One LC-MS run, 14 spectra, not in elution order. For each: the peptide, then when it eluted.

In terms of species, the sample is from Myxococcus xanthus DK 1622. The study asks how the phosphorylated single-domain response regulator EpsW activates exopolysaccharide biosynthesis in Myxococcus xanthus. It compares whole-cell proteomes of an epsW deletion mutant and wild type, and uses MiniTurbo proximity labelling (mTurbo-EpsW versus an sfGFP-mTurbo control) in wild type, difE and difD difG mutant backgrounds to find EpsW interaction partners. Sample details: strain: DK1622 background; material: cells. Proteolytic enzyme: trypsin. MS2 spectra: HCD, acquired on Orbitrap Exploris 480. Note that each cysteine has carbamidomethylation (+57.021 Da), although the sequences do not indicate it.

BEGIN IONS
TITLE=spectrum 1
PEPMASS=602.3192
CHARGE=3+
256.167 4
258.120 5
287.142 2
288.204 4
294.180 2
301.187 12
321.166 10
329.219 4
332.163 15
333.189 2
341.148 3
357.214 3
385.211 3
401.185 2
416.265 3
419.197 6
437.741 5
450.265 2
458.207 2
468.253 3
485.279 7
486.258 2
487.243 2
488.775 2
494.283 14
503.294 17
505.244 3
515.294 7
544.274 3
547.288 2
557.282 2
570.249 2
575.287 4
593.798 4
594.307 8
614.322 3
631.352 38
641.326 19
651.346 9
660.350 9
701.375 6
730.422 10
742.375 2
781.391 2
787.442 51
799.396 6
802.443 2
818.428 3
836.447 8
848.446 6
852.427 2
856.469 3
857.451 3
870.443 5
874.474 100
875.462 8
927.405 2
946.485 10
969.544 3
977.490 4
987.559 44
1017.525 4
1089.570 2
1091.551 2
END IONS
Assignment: AALETPPVGVAGTPGGEPGK
Conf.: 99%
Assignments: y3 at 301.187 | y6 at 544.274 | y7 at 641.326 | y7 2+ at 321.166 | y8 at 742.375 | y9 at 799.396 | y10 at 870.443 | y15 2+ at 660.350 | b3 at 256.167 | b4 at 385.211 | b5 at 486.258 | b9 at 836.447 | y9-H2O at 781.391 | y10-H2O at 852.427 | y12-NH3 2+ at 505.244 | y15-H2O 2+ at 651.346 | b5-H2O at 468.253 | a4 at 357.214
tR = 22.3 min

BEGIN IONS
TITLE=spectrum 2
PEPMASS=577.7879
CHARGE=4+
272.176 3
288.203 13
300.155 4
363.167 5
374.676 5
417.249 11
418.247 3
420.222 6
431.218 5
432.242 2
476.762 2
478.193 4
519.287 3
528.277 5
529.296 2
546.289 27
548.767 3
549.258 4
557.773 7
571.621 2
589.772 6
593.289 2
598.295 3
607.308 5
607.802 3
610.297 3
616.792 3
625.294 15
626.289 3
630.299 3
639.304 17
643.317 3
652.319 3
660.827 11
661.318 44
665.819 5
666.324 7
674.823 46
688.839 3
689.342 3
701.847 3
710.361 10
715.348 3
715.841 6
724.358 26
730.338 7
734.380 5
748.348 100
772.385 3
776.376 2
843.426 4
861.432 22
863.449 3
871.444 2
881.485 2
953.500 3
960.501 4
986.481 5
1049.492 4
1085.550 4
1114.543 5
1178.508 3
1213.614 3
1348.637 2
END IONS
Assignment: YAQDKDKEAEVAVISDEELR
Conf.: 99%
Assignments: y2 at 288.203 | y3 at 417.249 | y4 at 546.289 | y5 at 661.318 | y6 at 748.348 | y6 2+ at 374.676 | y7 at 861.432 | y7 2+ at 431.218 | y8 at 960.501 | b3 at 363.167 | b4 at 478.193 | b9 at 1049.492 | b10 2+ at 589.772 | b11 2+ at 639.304 | b12 at 1348.637 | b12 2+ at 674.823 | b13 2+ at 724.358 | y4-H2O at 528.277 | y6-H2O at 730.338 | y7-H2O at 843.426 | b11-H2O 2+ at 630.299 | b12-H2O 2+ at 665.819 | b13-H2O 2+ at 715.348 | b13-NH3 2+ at 715.841 | b14-NH3 2+ at 772.385 | AEV internal at 300.155 | b12-H2O 2+ iso1 at 666.324
tR = 20.4 min

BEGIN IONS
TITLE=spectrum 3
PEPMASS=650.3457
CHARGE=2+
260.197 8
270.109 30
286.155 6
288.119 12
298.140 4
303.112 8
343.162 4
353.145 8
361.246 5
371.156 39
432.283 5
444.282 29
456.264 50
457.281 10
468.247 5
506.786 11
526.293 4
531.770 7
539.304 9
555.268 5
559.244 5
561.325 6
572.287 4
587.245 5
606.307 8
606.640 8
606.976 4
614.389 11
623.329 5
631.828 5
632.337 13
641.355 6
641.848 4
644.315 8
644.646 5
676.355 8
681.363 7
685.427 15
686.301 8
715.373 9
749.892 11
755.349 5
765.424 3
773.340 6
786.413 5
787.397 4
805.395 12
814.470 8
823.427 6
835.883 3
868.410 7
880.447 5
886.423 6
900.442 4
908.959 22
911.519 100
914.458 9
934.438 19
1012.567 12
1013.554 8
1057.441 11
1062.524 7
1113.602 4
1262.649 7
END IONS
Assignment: DATTPEAGLPTVK
Conf.: 99%
Assignments: y4 at 444.282 | y6 at 614.389 | y7 at 685.427 | y8 at 814.470 | y9 at 911.519 | y9 2+ at 456.264 | y10 at 1012.567 | y10 2+ at 506.786 | y11 at 1113.602 | b3 at 288.119 | b7 at 686.301 | b3-H2O at 270.109 | b4-H2O at 371.156 | PEA internal at 298.140 | PEAGL internal at 468.247
Likely also present: MGNFHVSIKEEDEATLK (3+), giving y2 at 260.197 | b3 at 303.112 | y3 at 361.246 | y4 at 432.283 | y5 at 561.325 | b5 at 587.245 | y6 at 676.355 | b7 at 773.340 | y7 at 805.395 | b8 at 886.423 | y8 at 934.438 | y11 at 1262.649
tR = 20.2 min

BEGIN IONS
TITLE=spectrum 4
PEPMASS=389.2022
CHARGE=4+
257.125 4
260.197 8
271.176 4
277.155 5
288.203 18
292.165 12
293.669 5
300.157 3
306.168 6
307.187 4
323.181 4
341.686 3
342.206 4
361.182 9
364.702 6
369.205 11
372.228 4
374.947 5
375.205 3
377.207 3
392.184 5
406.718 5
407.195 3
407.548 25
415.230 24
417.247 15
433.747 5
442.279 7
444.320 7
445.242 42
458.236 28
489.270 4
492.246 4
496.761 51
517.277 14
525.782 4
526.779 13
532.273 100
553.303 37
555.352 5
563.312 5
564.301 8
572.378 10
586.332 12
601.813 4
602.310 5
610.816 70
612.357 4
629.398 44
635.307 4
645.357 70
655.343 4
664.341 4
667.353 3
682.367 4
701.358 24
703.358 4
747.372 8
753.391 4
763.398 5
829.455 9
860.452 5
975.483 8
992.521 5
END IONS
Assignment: GYLDIYKDKPDAR
Conf.: 90%
Assignments: y3 at 361.182 | y4 at 458.236 | y5 at 586.332 | y5 2+ at 293.669 | y6 at 701.358 | y7 at 829.455 | y7 2+ at 415.230 | y7 3+ at 277.155 | y8 at 992.521 | y8 2+ at 496.761 | y9 2+ at 553.303 | y9 3+ at 369.205 | y10 2+ at 610.816 | y10 3+ at 407.548 | y11 2+ at 667.353 | y11 3+ at 445.242 | y12 4+ at 374.947 | y7-NH3 2+ at 406.718 | y8-NH3 at 975.483 | y10-H2O 2+ at 601.813 | y10-NH3 2+ at 602.310 | YK internal at 292.165 | YLD internal at 392.184 | YKD internal at 407.195
tR = 18.3 min

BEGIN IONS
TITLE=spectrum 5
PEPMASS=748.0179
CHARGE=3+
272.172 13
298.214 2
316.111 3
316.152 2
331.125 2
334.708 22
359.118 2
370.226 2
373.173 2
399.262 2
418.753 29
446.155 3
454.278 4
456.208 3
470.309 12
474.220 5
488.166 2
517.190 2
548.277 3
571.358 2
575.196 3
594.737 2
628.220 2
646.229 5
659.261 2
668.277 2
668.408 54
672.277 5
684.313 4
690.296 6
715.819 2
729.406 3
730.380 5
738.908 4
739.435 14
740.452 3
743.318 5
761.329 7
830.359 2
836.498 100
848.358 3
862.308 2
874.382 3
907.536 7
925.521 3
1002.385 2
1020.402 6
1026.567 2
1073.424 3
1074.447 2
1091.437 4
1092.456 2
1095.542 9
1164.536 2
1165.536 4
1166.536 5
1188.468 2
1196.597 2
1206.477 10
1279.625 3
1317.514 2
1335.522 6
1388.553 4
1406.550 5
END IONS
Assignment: TDVGTSEASGDADEAPAPTPVVR
Conf.: 99%
Assignments: y4 at 470.309 | y5 at 571.358 | y6 at 668.408 | y6 2+ at 334.708 | y7 at 739.435 | y7 2+ at 370.226 | y8 at 836.498 | y8 2+ at 418.753 | y9 at 907.536 | y9 2+ at 454.278 | b3 at 316.152 | b4 at 373.173 | b5 at 474.220 | b7 at 690.296 | b8 at 761.329 | b9 at 848.358 | b11 at 1020.402 | b12 at 1091.437 | b13 at 1206.477 | b14 at 1335.522 | b15 at 1406.550 | b5-H2O at 456.208 | b7-H2O at 672.277 | b8-H2O at 743.318 | b9-H2O at 830.359 | b11-H2O at 1002.385 | b12-H2O at 1073.424 | b13-H2O at 1188.468 | b14-H2O at 1317.514 | b15-H2O at 1388.553 | ASGD internal at 331.125 | GDAD internal at 359.118
tR = 18.8 min

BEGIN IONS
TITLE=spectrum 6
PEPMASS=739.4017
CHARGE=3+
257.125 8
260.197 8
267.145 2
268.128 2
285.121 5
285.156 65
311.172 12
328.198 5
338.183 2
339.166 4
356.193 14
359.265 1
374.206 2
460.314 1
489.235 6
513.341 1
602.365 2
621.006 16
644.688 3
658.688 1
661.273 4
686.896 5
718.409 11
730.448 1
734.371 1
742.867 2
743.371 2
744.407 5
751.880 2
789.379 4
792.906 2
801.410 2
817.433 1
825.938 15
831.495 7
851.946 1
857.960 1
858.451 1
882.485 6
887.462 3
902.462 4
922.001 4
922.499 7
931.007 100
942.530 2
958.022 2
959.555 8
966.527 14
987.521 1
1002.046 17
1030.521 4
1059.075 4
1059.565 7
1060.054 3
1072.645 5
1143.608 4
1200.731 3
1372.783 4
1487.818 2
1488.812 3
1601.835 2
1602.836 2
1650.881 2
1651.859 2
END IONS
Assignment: VNAAPLYDGDKIQIGSNTVLK
Conf.: 99%
Assignments: y2 at 260.197 | y3 at 359.265 | y4 at 460.314 | y7 at 718.409 | y8 at 831.495 | y9 at 959.555 | y10 at 1072.645 | y11 at 1200.731 | y13 at 1372.783 | y13 2+ at 686.896 | y14 at 1487.818 | y14 2+ at 744.407 | y15 at 1650.881 | y15 2+ at 825.938 | y16 2+ at 882.485 | y17 2+ at 931.007 | y18 2+ at 966.527 | y18 3+ at 644.688 | y19 2+ at 1002.046 | y20 2+ at 1059.075 | b3 at 285.156 | b4 at 356.193 | y9-NH3 at 942.530 | y15-NH3 2+ at 817.433 | y17-H2O 2+ at 922.001 | y17-NH3 2+ at 922.499 | y18-NH3 2+ at 958.022 | b3-H2O at 267.145 | b3-NH3 at 268.128 | b4-H2O at 338.183 | b4-NH3 at 339.166 | a4 at 328.198 | NAA internal at 257.125 | PLY internal at 374.206 | PLYD internal at 489.235 | y14 iso1 at 1488.812
tR = 26.3 min

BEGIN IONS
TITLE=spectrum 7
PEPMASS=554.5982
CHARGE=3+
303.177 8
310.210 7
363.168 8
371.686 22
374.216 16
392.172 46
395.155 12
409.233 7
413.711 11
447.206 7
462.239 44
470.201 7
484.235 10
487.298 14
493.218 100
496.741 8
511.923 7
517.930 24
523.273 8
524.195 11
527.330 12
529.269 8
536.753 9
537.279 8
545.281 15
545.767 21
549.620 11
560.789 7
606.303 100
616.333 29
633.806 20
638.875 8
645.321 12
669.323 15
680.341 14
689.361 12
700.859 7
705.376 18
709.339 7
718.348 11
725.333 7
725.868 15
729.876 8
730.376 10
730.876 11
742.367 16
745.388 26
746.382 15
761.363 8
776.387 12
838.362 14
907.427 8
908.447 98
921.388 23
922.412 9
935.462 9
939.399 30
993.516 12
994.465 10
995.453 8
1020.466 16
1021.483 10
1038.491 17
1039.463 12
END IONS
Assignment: EPGEEGKETVLTGCR
Conf.: 99%
Assignments: y3 at 392.172 | y4 at 493.218 | y5 at 606.303 | y6 at 705.376 | y8 at 935.462 | y10 2+ at 560.789 | y13 2+ at 718.348 | y9-H2O 2+ at 523.273 | y13-H2O 2+ at 709.339 | b4-H2O at 395.155 | b5-H2O at 524.195 | b8-H2O at 838.362 | b9-H2O at 939.399 | b9-H2O 2+ at 470.201 | b10-NH3 at 1039.463
tR = 13.5 min

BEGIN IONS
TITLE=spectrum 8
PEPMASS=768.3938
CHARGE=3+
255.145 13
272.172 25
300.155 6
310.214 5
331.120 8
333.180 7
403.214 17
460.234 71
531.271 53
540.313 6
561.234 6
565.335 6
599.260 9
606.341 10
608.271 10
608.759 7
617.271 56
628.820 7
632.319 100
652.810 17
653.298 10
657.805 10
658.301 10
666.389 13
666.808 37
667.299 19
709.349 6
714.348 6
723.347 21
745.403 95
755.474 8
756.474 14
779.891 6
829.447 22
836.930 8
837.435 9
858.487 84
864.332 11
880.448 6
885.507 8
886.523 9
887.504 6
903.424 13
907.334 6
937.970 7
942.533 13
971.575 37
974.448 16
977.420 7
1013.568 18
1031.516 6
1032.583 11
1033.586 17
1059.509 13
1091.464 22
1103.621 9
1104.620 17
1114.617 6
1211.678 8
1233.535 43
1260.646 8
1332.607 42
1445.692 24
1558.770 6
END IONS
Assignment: GTTDWKDVAGSDVIIITAGMPR
Conf.: 99%
Assignments: y2 at 272.172 | y3 at 403.214 | y4 at 460.234 | y5 at 531.271 | y6 at 632.319 | y7 at 745.403 | y8 at 858.487 | y9 at 971.575 | b5 at 561.234 | b8 at 903.424 | b12 at 1233.535 | b12 2+ at 617.271 | b13 at 1332.607 | b13 2+ at 666.808 | b14 at 1445.692 | b14 2+ at 723.347 | b15 at 1558.770 | b15 2+ at 779.891 | y2-NH3 at 255.145 | b12-H2O 2+ at 608.271 | b12-NH3 2+ at 608.759 | b13-H2O 2+ at 657.805 | b14-H2O 2+ at 714.348 | b13-H2O 2+ iso1 at 658.301
tR = 33.4 min

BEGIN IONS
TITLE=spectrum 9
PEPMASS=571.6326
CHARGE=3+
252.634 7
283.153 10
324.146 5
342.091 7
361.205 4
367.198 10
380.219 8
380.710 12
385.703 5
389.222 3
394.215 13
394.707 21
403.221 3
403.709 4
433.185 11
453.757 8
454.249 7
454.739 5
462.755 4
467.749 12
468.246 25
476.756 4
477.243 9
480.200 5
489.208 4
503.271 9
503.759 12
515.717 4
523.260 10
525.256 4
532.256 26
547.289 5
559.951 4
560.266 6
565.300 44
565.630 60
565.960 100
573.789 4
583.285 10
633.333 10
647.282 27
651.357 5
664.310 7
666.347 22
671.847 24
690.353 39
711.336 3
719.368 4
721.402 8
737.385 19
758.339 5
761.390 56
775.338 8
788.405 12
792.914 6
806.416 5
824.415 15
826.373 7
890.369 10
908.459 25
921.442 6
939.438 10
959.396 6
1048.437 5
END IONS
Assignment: QGGKPVTHFAGGVSNTR
Conf.: 99%
Assignments: y4 at 477.243 | y6 at 633.333 | y7 at 690.353 | y8 at 761.390 | y9 at 908.459 | y9 2+ at 454.739 | y10 2+ at 523.260 | y11 2+ at 573.789 | y13 2+ at 671.847 | y16 2+ at 792.914 | b8 2+ at 403.221 | b9 2+ at 476.756 | b15 2+ at 719.368 | b8-NH3 at 788.405 | b8-H2O 2+ at 394.215 | b8-NH3 2+ at 394.707 | b9-H2O 2+ at 467.749 | b9-NH3 2+ at 468.246 | b10-H2O 2+ at 503.271 | b10-NH3 2+ at 503.759 | precursor-H2O 3+ at 565.630 | precursor-NH3 3+ at 565.960
Likely also present: RM[+15.9949]EVDQDSATPTYGK (3+), giving y3 at 367.198 | b3 at 433.185 | b4 at 532.256 | y5 at 565.300 | b5 at 647.282 | y6 at 666.347 | y7 at 737.385 | b6 at 775.338 | y8 at 824.415 | b7 at 890.369 | y9 at 939.438 | b9 at 1048.437
tR = 11.1 min

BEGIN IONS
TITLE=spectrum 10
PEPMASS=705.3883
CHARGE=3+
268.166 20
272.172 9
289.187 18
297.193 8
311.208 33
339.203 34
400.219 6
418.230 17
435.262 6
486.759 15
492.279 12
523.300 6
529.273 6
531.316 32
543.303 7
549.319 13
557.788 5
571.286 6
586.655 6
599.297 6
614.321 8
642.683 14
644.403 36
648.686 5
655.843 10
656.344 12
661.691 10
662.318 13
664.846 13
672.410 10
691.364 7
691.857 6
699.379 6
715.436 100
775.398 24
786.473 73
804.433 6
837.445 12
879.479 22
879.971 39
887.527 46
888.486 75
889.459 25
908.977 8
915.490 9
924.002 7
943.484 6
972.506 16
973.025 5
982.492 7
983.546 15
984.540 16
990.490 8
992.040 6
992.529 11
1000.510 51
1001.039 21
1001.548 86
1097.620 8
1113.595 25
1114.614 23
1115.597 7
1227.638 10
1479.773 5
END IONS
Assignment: IGPAPAKDSYLNTAAILEAAK
Conf.: 99%
Assignments: y3 at 289.187 | y4 at 418.230 | y5 at 531.316 | y6 at 644.403 | y7 at 715.436 | y8 at 786.473 | y9 at 887.527 | y14 at 1479.773 | y15 2+ at 804.433 | y17 2+ at 888.486 | y18 2+ at 924.002 | y19 3+ at 648.686 | y20 2+ at 1001.039 | b3 at 268.166 | b4 at 339.203 | b9 at 837.445 | b10 at 1000.510 | b11 at 1113.595 | b12 at 1227.638 | b12 2+ at 614.321 | b13 2+ at 664.846 | y4-H2O at 400.219 | y9-H2O 2+ at 435.262 | y10-H2O at 983.546 | y10-H2O 2+ at 492.279 | y11-NH3 at 1097.620 | y11-NH3 2+ at 549.319 | y17-H2O 2+ at 879.479 | y17-NH3 2+ at 879.971 | y18-NH3 2+ at 915.490 | y20-H2O 2+ at 992.040 | y20-NH3 2+ at 992.529 | b10-H2O at 982.492 | b13-H2O 2+ at 655.843 | b14-H2O 2+ at 691.364 | b14-NH3 2+ at 691.857 | a4 at 311.208 | precursor-H2O 3+ at 699.379 | PAK internal at 297.193 | PAKDSY internal at 662.318 | b13-H2O 2+ iso1 at 656.344
tR = 29.1 min

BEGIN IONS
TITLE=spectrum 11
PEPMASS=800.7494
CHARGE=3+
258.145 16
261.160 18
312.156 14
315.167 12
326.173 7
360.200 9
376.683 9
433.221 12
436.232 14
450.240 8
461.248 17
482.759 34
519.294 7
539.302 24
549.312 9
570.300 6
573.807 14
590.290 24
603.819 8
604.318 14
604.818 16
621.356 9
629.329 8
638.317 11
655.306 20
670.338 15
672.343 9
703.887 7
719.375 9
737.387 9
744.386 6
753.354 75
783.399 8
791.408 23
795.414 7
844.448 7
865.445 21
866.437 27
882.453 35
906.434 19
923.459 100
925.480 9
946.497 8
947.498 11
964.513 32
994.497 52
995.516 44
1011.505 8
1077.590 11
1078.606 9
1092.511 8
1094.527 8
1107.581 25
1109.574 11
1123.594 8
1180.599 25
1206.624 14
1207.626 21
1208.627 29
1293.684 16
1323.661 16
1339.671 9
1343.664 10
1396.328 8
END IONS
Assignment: QVSPNEPLVLSELAGIYETQGR
Conf.: 99%
Assignments: y3 at 360.200 | y4 at 461.248 | y5 at 590.290 | y6 at 753.354 | y7 at 866.437 | y8 at 923.459 | y9 at 994.497 | y10 at 1107.581 | y12 at 1323.661 | b3 at 315.167 | b6 at 655.306 | b8 at 865.445 | b9 at 964.513 | b10 at 1077.590 | y8-NH3 at 906.434 | b9-H2O at 946.497
tR = 39.1 min

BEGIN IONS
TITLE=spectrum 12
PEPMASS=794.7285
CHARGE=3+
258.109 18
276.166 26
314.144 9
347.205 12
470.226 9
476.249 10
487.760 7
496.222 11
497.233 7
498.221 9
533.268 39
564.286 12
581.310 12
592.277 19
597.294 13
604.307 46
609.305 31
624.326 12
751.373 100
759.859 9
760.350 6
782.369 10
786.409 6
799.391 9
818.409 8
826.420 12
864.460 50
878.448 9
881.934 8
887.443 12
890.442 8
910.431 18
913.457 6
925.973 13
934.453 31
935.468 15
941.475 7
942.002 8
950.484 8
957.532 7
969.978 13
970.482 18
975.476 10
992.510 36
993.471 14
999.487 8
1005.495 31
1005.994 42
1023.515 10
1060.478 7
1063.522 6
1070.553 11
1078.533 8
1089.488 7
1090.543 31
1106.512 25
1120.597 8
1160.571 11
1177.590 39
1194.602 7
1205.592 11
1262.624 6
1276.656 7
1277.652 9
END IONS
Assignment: YAFNLPDDGLVGQQLFAGEATR
Conf.: 99%
Assignments: y2 at 276.166 | y3 at 347.205 | y4 at 476.249 | y5 at 533.268 | y6 at 604.307 | y7 at 751.373 | y8 at 864.460 | y9 at 992.510 | y10 at 1120.597 | y11 at 1177.590 | y12 at 1276.656 | y17 2+ at 887.443 | b4 at 496.222 | b5 at 609.305 | b10 at 1106.512 | b11 at 1205.592 | b12 at 1262.624 | y9-NH3 at 975.476 | y9-H2O 2+ at 487.760 | y11-NH3 at 1160.571 | y17-H2O 2+ at 878.448 | y18-NH3 2+ at 935.468 | b5-NH3 at 592.277 | b10-NH3 at 1089.488 | a5 at 581.310 | AGE internal at 258.109 | GQQ internal at 314.144 | PDDGL internal at 498.221 | PDDGLV internal at 597.294 | y12 iso1 at 1277.652
tR = 36.7 min

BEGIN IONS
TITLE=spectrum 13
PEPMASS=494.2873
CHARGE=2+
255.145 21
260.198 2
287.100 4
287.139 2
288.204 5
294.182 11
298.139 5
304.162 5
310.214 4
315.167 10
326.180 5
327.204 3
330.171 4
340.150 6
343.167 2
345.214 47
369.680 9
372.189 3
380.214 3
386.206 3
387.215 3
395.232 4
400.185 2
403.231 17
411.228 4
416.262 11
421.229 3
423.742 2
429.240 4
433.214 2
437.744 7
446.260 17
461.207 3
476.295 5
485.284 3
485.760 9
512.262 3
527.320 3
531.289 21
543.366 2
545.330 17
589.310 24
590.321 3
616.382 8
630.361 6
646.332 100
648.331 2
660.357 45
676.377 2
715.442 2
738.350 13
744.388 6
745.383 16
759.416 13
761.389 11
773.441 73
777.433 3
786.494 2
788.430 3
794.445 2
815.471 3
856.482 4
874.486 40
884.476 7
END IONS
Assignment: LTLDVTPTK
Conf.: 99%
Assignments: y3 at 345.214 | y4 at 446.260 | y5 at 545.330 | y6 at 660.357 | y7 at 773.441 | y8 at 874.486 | y8 2+ at 437.744 | y3-H2O at 327.204 | y4-NH3 at 429.240 | y5-H2O at 527.320 | y8-H2O at 856.482 | b3-H2O at 310.214 | precursor-H2O 2+ at 485.284
Likely also present: GGDLGWVER (2+), giving y2 at 304.162 | b5 at 400.185 | y3 at 403.231 | y4 at 589.310 | y5 at 646.332 | y6 at 759.416
tR = 21.2 min

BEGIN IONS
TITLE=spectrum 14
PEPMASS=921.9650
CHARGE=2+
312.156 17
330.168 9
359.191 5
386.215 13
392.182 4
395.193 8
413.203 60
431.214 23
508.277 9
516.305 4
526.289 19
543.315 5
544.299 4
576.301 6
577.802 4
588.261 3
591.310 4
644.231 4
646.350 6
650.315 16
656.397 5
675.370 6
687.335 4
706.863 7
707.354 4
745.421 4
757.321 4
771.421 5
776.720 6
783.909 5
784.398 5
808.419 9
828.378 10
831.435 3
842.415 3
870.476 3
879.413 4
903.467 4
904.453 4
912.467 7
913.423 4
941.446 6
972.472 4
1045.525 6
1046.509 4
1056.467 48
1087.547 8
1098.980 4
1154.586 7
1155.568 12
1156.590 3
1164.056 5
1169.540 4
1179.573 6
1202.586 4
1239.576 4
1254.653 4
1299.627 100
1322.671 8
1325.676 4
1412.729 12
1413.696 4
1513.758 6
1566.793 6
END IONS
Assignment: DTLTLPDGCVDLAIDPK
Conf.: 99%
Assignments: y3 at 359.191 | y5 at 543.315 | y6 at 656.397 | y7 at 771.421 | y10 at 1087.547 | y11 at 1202.586 | y12 at 1299.627 | y12 2+ at 650.315 | y13 at 1412.729 | y13 2+ at 706.863 | y14 at 1513.758 | b3 at 330.168 | b4 at 431.214 | b5 at 544.299 | b3-H2O at 312.156 | b4-H2O at 413.203 | b5-H2O at 526.289 | a5 at 516.305 | PDGCVD internal at 644.231
tR = 32.2 min